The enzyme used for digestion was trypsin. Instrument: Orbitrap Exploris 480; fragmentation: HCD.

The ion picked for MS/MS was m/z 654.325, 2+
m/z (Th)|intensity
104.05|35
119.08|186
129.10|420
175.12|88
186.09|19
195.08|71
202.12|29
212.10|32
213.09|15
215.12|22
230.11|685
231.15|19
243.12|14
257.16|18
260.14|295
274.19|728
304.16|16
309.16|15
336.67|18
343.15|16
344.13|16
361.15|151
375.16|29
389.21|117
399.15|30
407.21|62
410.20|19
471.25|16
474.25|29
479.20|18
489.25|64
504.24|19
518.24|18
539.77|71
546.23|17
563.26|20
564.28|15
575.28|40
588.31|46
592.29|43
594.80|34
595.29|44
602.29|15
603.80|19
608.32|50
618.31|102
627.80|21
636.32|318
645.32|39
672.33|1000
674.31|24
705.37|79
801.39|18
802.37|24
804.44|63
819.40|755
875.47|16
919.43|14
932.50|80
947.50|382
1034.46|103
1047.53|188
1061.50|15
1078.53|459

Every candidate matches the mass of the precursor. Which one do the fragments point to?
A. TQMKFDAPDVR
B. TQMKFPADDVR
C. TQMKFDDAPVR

Best fit: B
Matched fragment ions of the b and y series: 18 for A, 20 for B and 16 for C.

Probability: 99%
Fragment ions:
672.33  y6
819.40  y7
274.19  y2
230.11  b2
1078.53  y9
947.50  y8
636.32  b5
361.15  b3
389.21  y3
1034.46  b9
618.31  b5-H2O
175.12  y1
539.77  y9++
489.25  b4
407.21  internal MKF
608.32  a5
595.29  y10-NH3++
575.28  y5
645.32  prec-H2O++
104.05  immonium M
594.80  y10-H2O++
212.10  b2-H2O
399.15  internal PADD
202.12  a2
474.25  y8++
802.37  y7-NH3
603.80  y10++
410.20  y7++
504.24  y4
801.39  y7-H2O
336.67  y6++
257.16  y2-NH3
343.15  b3-H2O
344.13  b3-NH3
1061.50  y9-NH3
213.09  b2-NH3
919.43  b8
Probable second peptide in the scan: MKDGAVLINCSR/2 at m/z 653.84, with b2 260.14, y4 479.20, y5 592.29, b6 602.29, y6 705.37, y7 804.44, y8 875.47, y9 932.50, y10 1047.53